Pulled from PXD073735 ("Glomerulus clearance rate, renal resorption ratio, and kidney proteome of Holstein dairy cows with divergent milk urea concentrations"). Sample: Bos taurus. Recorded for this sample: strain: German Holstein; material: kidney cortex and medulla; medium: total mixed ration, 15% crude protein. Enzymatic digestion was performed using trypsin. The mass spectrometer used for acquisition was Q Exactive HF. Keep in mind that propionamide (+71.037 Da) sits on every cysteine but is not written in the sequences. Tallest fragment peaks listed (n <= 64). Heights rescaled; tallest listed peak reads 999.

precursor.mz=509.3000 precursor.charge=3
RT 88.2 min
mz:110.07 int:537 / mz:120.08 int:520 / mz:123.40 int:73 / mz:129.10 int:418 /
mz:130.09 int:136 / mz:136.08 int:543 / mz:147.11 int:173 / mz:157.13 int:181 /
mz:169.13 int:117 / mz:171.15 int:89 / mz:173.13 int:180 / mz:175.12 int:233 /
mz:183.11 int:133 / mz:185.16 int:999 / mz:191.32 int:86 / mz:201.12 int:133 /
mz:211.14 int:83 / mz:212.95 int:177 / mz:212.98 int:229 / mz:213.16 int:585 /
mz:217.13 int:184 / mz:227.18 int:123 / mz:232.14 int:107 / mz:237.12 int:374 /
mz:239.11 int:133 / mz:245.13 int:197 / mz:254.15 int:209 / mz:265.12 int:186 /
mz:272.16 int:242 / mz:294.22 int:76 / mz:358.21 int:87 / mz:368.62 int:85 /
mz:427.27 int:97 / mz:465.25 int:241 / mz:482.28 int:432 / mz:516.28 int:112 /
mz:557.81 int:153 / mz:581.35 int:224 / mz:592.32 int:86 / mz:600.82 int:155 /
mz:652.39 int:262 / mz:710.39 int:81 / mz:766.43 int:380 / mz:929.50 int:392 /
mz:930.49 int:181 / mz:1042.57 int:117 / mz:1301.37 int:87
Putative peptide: VLLSALYNAVHLGR
Confidence: 0.99
Precursor error: +0.3 ppm
Matched intensity: 59%
Backbone bonds with an ion: 10 of 13
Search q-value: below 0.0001
Species: Bos taurus
Measured neutral mass: 1524.878 Da
Order taken from the database: V1-L2, S4-A5, H11-L12
Matched peaks:
- 175.12: y(1)
- 232.14: y(2)
- 482.28: y(4)
- 581.35: y(5)
- 652.39: y(6)
- 766.43: y(7)
- 929.50: y(8)
- 465.25: y(8)(2+)
- 1042.57: y(9)
- 600.82: y(11)(2+)
- 213.16: b(2)
- 592.32: y(11)-17(2+)
- 185.16: a(2)
- 173.13: internal-LS-28
- 183.11: internal-LS-18
- 201.12: internal-LS
- 227.18: internal-LL
- 254.15: internal-LSA-18
- 272.16: internal-LSA
- 110.07: immonium H
- 136.08: immonium Y